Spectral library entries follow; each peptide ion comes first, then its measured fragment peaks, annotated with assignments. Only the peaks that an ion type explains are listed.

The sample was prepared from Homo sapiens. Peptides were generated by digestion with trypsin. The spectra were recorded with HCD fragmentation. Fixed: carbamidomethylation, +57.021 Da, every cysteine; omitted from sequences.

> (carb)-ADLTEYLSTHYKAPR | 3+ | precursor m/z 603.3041
136.076 69 imm Y
173.129 29 internal LS-CO
175.119 34 y1+
183.112 6 internal LS-H2O
187.144 15 internal LT-CO
197.128 11 internal LT-H2O
200.139 12 internal KA
201.123 44 internal LS
203.103 30 internal TE-CO
213.087 9 internal TE-H2O
215.139 16 internal LT
229.117 12 internal DL
230.077 73 b2+
231.097 72 internal TE
239.114 8 internal TH
249.159 23 internal YL-CO
255.145 10 y2-NH3+
265.118 23 internal EY-CO
272.172 42 y2+
277.154 9 internal YL
293.112 19 internal EY
301.129 8 internal HY
312.155 21 internal DLT-H2O
315.166 24 a3+
326.179 9 y3-NH3+
330.165 11 internal DLT
343.162 25 b3+
343.209 49 y3+
386.216 36 y6++
394.160 37 internal TEY
426.198 19 b4-H2O+
436.740 18 y7++
444.208 9 b4+
471.305 48 y4+
480.257 46 y8++
507.243 6 internal LTEY
536.798 37 y9++
618.330 60 y10++
634.367 83 y5+
673.845 30 y11-H2O++
682.851 32 y11++
724.374 7 y12-H2O++
724.870 8 y12-H2O++ isotope
733.374 47 y12++
733.875 51 y12++ isotope
771.426 62 y6+
789.920 6 y13++
790.417 9 y13++ isotope
872.472 43 y7+
941.493 6 y8-H2O+
942.480 6 y8-NH3+
959.504 100 y8+
1072.589 40 y9+
1235.653 20 y10+
1364.693 7 y11+
Confidence: 99%

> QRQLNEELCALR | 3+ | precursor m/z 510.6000
101.072 35 a1+
102.056 64 imm E
112.087 10 imm R-NH3
133.043 28 imm C(cam)
158.092 21 y1-NH3+
175.119 100 y1+
207.115 9 b3++
255.145 13 b4-NH3++
268.140 19 b2-NH3+
271.177 11 y2-NH3+
285.166 14 b2+
288.203 33 y2+
345.159 14 internal LCA
359.239 39 y3+
396.199 25 b3-NH3+
413.224 21 b3+
502.240 14 y4-NH3+
519.271 100 y4+
526.312 22 b4+
632.356 72 y5+
640.352 24 b5+
741.398 15 a6+
743.379 10 y6-H2O+
752.373 11 b6-NH3+
761.399 24 y6+
769.391 20 b6+
870.440 14 a7+
881.410 13 b7-NH3+
890.438 13 y7+
898.435 23 b7+
Confidence: 99%

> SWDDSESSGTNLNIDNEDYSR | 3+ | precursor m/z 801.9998
158.092 2 y1-NH3+
159.092 7 imm W
175.119 10 y1+
200.140 15 internal NL-CO
216.098 2 internal TN
228.134 12 internal NL
246.124 52 a2+
262.151 10 y2+
273.119 2 internal GTN
274.119 53 b2+
318.094 4 internal DDS
329.182 10 internal TNL
342.178 2 internal NLN
386.205 3 internal GTNL
389.149 11 b3+
417.141 3 internal WDD
425.215 25 y3+
504.176 10 b4+
540.244 23 y4+
573.193 3 b5-H2O+
591.202 2 b5+
651.268 3 y5-H2O+
669.285 14 y5+
702.236 4 b6-H2O+
766.305 2 y6-NH3+
783.327 40 y6+
789.273 2 b7-H2O+
790.841 3 y14-NH3++
880.342 8 y7-H2O+
898.355 100 y7+
994.408 3 y8-NH3+
1011.440 40 y8+
1107.468 3 y9-H2O+
1108.457 15 y9-NH3+
1125.483 48 y9+
1166.424 6 b11+
1220.554 2 y10-H2O+
1238.565 4 y10+
1279.500 3 b12+
Confidence: 99%

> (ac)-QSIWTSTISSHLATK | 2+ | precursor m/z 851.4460
143.081 10 a1+
147.112 10 y1+
159.091 42 imm W
230.115 11 a2+
240.097 43 b2-H2O+
258.108 52 b2+
319.199 16 y3+
343.196 26 a3+
353.180 42 b3-H2O+
371.192 61 b3+
557.273 18 b4+
743.404 38 y7+
842.428 11 prec-H2O++
842.930 21 prec-NH3++
856.483 12 y8+
957.530 29 y9+
1044.563 75 y10+
1145.613 100 y11+
1331.693 89 y12+
1444.778 23 y13+
Confidence: 99%